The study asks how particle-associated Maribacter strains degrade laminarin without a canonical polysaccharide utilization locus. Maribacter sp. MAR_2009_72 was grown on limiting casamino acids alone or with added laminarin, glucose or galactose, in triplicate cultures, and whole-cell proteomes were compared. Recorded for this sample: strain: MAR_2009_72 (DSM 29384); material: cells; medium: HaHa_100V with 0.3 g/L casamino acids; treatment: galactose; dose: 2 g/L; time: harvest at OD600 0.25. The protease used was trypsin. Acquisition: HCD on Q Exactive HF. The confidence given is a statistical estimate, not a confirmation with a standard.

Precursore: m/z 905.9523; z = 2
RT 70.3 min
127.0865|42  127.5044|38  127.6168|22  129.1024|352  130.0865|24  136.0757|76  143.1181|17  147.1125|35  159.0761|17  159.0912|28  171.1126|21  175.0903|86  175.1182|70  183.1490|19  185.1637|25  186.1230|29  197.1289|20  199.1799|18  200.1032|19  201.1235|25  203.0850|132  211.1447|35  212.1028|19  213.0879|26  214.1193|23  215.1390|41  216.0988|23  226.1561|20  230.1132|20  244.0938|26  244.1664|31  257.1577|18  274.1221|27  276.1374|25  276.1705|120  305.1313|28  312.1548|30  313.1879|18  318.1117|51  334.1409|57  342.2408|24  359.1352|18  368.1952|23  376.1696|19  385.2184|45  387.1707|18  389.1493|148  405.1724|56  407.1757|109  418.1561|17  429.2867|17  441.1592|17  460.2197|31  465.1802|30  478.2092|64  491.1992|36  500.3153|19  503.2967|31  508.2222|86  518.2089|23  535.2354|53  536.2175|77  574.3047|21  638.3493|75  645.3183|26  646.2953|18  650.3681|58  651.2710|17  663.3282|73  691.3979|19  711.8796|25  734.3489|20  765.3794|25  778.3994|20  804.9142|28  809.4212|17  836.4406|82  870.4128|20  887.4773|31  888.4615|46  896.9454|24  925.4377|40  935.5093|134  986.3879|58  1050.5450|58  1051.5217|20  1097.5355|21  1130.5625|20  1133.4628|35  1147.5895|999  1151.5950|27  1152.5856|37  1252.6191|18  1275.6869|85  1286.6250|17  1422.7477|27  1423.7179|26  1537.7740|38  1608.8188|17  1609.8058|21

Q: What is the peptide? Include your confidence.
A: AMADFKPDVWFTNLR
Probability: 0.99

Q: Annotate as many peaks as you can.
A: 175.1182 = y1, 503.2967 = y4, 650.3681 = y5, 836.4406 = y6, 935.5093 = y7, 1050.5450 = y8, 1147.5895 = y9, 574.3047 = y9++, 1275.6869 = y10, 638.3493 = y10++, 1422.7477 = y11, 711.8796 = y11++, 1537.7740 = y12, 1608.8188 = y13, 804.9142 = y13++, 203.0850 = b2, 274.1221 = b3, 389.1493 = b4, 536.2175 = b5, 385.2184 = y3-NH3, 1130.5625 = y9-NH3, 518.2089 = b5-H2O, 646.2953 = b6-H2O, 175.0903 = a2, 508.2222 = a5, 896.9454 = parent-H2O++, 213.0879 = internal PD, 216.0988 = internal TN, 226.1561 = internal KP, 276.1705 = internal FK, 312.1548 = internal PDV, 318.1117 = internal MAD, 334.1409 = internal ADF, 465.1802 = internal MADF, 159.0912 = imm W

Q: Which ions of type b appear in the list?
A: b2, b3, b4 and b5.

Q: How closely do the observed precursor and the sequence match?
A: Calculation gives m/z 905.9509, hence an error of +1.6 ppm.

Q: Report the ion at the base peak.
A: For m/z 1147.5895, the assignment is y9: the last 9 residues (PDVWFTNLR), charge 1+.